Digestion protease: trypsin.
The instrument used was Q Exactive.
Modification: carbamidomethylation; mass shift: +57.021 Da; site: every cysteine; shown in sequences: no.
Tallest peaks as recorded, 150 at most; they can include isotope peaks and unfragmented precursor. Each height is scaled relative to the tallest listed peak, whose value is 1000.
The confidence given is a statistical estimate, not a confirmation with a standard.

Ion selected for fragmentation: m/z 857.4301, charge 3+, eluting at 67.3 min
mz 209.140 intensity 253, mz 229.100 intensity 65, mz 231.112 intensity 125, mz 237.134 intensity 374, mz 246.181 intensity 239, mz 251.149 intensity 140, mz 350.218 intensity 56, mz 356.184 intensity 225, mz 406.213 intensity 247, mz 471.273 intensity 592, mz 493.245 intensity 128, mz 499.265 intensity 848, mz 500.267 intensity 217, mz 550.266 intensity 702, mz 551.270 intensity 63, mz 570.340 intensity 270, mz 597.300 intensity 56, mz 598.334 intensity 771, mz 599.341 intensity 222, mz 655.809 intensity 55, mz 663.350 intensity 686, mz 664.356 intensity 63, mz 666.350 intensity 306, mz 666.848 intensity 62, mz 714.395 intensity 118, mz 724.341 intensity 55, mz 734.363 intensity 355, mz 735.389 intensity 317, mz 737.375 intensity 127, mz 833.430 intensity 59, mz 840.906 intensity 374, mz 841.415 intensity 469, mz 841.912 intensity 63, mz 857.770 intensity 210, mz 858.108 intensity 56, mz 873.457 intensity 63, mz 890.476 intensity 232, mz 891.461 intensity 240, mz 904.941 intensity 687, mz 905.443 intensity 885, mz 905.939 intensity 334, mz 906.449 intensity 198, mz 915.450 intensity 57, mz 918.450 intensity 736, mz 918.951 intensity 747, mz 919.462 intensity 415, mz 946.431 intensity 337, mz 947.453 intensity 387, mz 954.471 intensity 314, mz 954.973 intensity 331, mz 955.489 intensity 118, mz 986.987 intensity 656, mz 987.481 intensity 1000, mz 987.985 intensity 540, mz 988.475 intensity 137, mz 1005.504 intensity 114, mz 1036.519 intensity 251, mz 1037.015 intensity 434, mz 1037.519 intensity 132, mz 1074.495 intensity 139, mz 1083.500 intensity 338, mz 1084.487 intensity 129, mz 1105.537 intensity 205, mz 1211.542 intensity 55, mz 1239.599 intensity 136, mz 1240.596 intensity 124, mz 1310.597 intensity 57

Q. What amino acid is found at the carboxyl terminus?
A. K (lysine).

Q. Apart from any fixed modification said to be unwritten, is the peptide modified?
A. None.

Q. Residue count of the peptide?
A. Peptide length = 22 residues.

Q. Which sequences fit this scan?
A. FTLHVHPDRLDYADQVLGSCVK (very high)

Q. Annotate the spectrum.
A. 987.481 -> y9-H2O, 905.443 -> b15^2 M+1, 499.265 -> b4, 598.334 -> b5, 918.951 -> y16^2 M+1, 918.450 -> y16^2, 550.266 -> y5, 904.941 -> b15^2, 663.350 -> y6, 986.987 -> y17^2, 471.273 -> a4, 841.415 -> b14^2 M+1, 1037.015 -> y18^2 M+1, 237.134 -> internal HV, 840.906 -> b14^2, 734.363 -> y13^2, 905.939 -> b15^2 M+2, 954.973 -> b16^2 M+1, 735.389 -> b6, 954.471 -> b16^2, 666.350 -> b11^2, 570.340 -> a5, 209.140 -> internal HV-CO, 1036.519 -> y18^2, 406.213 -> y3, 246.181 -> y2, 890.476 -> y8, 599.341 -> b5 M+1, 500.267 -> b4 M+1, 251.149 -> internal LH, 1239.599 -> y11, 1037.519 -> y18^2 M+2, 493.245 -> y4, 231.112 -> b2-H2O, 1240.596 -> y11 M+1, 1005.504 -> y9, 873.457 -> y8-NH3, 841.912 -> b14^2 M+2, 551.270 -> y5 M+1, 664.356 -> y6 M+1, 666.848 -> b11^2 M+1, 597.300 -> internal PDRLD, 350.218 -> internal LHV

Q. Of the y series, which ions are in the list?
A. y2, y3, y4, y5, y6, y8, y9, y11, y13, y16, y17 and y18.

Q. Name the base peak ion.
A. The ion observed at m/z 987.481 is y9-H2O. It represents the last 9 residues (DQVLGSCVK), charge 1+ after loss of water.

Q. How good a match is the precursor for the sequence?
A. Theoretical m/z = 857.4322, thus error = -2.4 ppm.

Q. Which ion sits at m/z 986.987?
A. At m/z 986.987: y17^2, corresponding to the last 17 residues (HPDRLDYADQVLGSCVK), charge 2+.